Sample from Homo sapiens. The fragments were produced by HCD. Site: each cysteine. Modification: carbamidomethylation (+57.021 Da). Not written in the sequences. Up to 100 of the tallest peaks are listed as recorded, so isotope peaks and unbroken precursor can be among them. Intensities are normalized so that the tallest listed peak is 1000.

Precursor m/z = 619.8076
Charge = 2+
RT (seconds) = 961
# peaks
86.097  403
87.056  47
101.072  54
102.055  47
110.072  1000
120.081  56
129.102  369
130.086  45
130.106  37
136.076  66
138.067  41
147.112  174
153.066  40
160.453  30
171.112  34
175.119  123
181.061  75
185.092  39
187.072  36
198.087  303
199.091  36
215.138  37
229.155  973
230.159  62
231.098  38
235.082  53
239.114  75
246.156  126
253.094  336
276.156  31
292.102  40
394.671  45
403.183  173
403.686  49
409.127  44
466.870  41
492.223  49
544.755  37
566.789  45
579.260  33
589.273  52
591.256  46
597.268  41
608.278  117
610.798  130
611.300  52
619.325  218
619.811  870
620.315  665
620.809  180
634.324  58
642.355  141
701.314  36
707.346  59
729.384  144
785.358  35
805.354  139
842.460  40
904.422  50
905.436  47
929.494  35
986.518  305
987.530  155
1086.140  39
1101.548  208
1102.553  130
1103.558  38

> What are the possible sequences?
HN(deam)GSLSPGLEAR
P(correct): 0.99

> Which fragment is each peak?
110.07 imm(H) | 619.81 p++ | 620.32 p++ isotope | 86.10 imm(L/I) | 253.09 b2+ | 986.52 y10+ | 1101.55 y11+ | 987.53 y10+ isotope | 729.38 y7+ | 642.36 y6+ | 610.80 p-H2O++ | 1102.55 y11+ isotope | 246.16 y2+ | 175.12 y1+ | 235.08 b2-H2O+ | 611.30 p-H2O++ isotope | 492.22 b5-H2O+ | 102.06 imm(E) | 597.27 b6+ | 292.10 b3-H2O+ | 842.46 y8+ | 185.09 int(SP) | 1103.56 y11+ 2nd isotope | 929.49 y9+ | 171.11 int(GL) | 579.26 b6-H2O+